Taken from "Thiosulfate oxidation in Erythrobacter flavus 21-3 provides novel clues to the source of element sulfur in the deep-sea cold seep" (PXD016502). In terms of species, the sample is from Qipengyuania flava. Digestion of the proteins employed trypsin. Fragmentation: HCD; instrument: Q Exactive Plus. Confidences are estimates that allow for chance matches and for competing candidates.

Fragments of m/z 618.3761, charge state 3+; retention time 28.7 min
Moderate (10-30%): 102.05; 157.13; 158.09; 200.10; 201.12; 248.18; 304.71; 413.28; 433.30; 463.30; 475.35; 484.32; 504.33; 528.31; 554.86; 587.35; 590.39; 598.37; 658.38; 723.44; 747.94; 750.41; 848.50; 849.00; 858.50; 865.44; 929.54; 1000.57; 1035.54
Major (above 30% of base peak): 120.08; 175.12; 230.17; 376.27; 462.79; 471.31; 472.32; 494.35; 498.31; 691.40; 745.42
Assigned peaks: {"y(1)-NH3": 158.09, "y(1)": 175.12, "int(IS)": 201.12, "intact tag": 230.17, "b(7)++": 462.79, "y(4)": 472.32, "b(8)++": 498.31, "b(9)++": 554.86, "y(5)": 587.35, "b(10)++": 598.37, "y(6)": 658.38, "b(12)++": 691.40, "b(5)-NH3": 723.44, "y(7)": 745.42, "b(13)++": 747.94, "y(8)": 858.50, "y(9)": 929.54, "y(10)": 1000.57}
Rank 1: [+229.1629]-GRPISIAAISADILAR
Conf.: 0.99
Modifications: a TMT 6/10/11-plex tag on the N-terminus; Elemental formula: C79[13C]4H146N23[15N]O23; Calculated monoisotopic mass: 1852.1097 Da; Error: -1.8 ppm; Backbone bonds with an ion: 9 of 15; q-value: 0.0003